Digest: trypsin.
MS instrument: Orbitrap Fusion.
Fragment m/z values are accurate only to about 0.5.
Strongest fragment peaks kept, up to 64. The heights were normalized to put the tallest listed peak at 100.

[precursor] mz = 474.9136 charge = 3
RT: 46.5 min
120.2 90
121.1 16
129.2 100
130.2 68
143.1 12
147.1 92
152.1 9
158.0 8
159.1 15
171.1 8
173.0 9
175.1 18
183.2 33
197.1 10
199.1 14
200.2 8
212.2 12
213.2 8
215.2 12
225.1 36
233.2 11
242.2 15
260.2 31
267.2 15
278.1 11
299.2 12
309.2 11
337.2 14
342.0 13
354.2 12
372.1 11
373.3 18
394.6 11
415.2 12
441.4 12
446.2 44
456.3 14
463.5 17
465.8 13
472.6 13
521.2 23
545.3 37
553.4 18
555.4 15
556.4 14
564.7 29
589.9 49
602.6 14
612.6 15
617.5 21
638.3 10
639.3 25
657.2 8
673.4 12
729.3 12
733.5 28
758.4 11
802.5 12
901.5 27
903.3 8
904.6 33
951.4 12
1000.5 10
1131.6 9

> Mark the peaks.
147.1  y1+ +K
260.2  y2+ +I
373.3  y3+ +L
904.6  y8+
521.2  y9++ +H
638.3  y11++ +FS
951.4  b8+
129.2  y1-H2O+
242.2  y2-H2O+
267.2  a2+
354.2  a3+
120.2  immonium F

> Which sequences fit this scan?
FFSHSDTEVLIK 99%

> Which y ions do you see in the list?
y1, y2, y3, y8, y9 and y11.

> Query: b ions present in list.
b8.

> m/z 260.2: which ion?
The signal at m/z 260.2 is annotated y2+: the last 2 residues (IK), charge 1+.

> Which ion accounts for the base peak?
At m/z 129.2 the ion is y1-H2O+, which denotes the last residue (K), charge 1+ after loss of water.